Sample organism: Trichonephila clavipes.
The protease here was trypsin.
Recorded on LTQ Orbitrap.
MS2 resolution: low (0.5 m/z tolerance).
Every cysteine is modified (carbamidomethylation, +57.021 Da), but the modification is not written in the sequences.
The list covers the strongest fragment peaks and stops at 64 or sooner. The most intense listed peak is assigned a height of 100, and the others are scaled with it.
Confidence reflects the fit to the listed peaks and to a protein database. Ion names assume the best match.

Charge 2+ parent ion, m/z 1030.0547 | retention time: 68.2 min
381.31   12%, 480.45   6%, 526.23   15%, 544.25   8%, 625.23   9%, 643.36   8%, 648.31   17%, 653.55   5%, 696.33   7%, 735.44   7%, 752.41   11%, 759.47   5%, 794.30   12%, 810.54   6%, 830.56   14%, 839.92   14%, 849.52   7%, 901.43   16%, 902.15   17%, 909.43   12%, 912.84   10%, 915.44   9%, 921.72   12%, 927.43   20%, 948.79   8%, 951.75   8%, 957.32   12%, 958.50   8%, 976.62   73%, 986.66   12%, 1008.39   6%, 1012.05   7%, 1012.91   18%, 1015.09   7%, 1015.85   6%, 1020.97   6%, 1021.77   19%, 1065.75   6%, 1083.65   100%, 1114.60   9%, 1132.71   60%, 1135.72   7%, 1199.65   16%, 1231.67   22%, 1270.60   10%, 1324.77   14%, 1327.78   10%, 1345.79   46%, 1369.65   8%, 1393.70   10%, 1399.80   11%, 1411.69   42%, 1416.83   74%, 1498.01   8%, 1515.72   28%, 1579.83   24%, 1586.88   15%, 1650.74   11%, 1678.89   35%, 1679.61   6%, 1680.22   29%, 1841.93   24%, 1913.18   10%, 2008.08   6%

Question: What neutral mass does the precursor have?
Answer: The m/z less the proton mass (1.00728), all multiplied by 2, is 2058.095 Da.

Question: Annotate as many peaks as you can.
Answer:
381.31 y3+
480.45 y4+
648.31 y6+
735.44 y7+
976.62 y10+
1132.71 y11+
1231.67 y12+
1345.79 y13+
1416.83 y14+
1515.72 y15+
1586.88 y16+
794.30 y16++
901.43 y18++
986.66 y20++
544.25 b6+
643.36 b7+
927.43 b10+
1083.65 b11+
1324.77 b14+
1411.69 b15+
1579.83 b17+
1678.89 b18+
839.92 b18++
1841.93 b19+
921.72 b19++
1913.18 b20+
1114.60 y11-H2O+
1327.78 y13-H2O+
1399.80 y14-NH3+
526.23 b6-H2O+
625.23 b7-H2O+
696.33 b8-H2O+
810.54 b9-H2O+
909.43 b10-H2O+
1065.75 b11-H2O+
1393.70 b15-H2O+
1020.97 precursor-H2O++

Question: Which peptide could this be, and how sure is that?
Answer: SAVSQAVANVRPGSSPAVYAK
Certainty: 99%

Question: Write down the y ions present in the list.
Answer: y3, y4, y6, y7, y10, y11, y12, y13, y14, y15, y16, y18 and y20.

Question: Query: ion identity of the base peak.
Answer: That's b11+ at m/z 1083.65, in other words the first 11 residues (SAVSQAVANVR), charge 1+.